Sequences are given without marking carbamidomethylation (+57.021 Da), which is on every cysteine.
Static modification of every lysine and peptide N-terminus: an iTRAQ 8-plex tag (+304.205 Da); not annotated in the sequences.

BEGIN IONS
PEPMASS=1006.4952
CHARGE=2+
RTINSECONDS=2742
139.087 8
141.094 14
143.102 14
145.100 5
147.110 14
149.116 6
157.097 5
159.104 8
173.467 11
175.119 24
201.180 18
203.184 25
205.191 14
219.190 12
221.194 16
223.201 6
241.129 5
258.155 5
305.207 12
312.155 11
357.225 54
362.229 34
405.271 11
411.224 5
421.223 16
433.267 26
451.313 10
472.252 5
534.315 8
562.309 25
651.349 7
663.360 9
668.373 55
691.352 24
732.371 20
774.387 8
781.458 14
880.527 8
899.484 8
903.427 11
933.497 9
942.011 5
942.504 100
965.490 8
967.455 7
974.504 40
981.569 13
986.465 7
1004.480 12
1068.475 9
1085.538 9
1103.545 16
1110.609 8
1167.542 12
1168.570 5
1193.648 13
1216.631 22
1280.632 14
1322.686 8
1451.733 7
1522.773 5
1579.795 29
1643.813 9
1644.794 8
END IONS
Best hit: GAEEM[+15.9949]ETVIPVDVM[+15.9949]R, 99%
Modified residues: oxidation on M5 and oxidation on M14 | Molecular formula: C77[13C]7H142N21[15N]O30S2 | Precursor error: -7.5 ppm | Matched intensity: 41% | Cleavages seen: 9 of 14 | From protein: Parkinson disease protein 7 homolog (PARK7, Q0R678) | Protein's organism: Sus scrofa
Peaks accounted for: 175.119 is y1; 258.155 is y2-CH4SO; 312.155 is int. PVD; 357.225 is y3-CH4SO; 362.229 is b1; 405.271 is a2; 411.224 is int. PVDV; 421.223 is y3; 433.267 is b2; 534.315 is a3; 562.309 is b3; 663.360 is a4; 691.352 is b4; 732.371 is y6; 774.387 is b5-CH4SO; 903.427 is b6-CH4SO; 981.569 is y9-CH4SO; 1004.480 is b7-CH4SO; 1068.475 is b7; 1103.545 is b8-CH4SO; 1110.609 is y10-CH4SO; 1167.542 is b8; 1216.631 is b9-CH4SO; 1280.632 is b9

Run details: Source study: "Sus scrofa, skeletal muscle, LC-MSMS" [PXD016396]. The sample material stems from Sus scrofa domesticus. The sample: run type: fraction series; strain: Duroc x Landrace x Large White crossbred; material: longissimus dorsi skeletal muscle; multiplexed diets: control (1.31% lysine), lysine deficiency (0.83% lysine), lysine rescue, pooled reference; fraction: 10. Proteins were proteolysed with trypsin. Fragmentation was carried out by HCD, with Orbitrap Fusion as the instrument.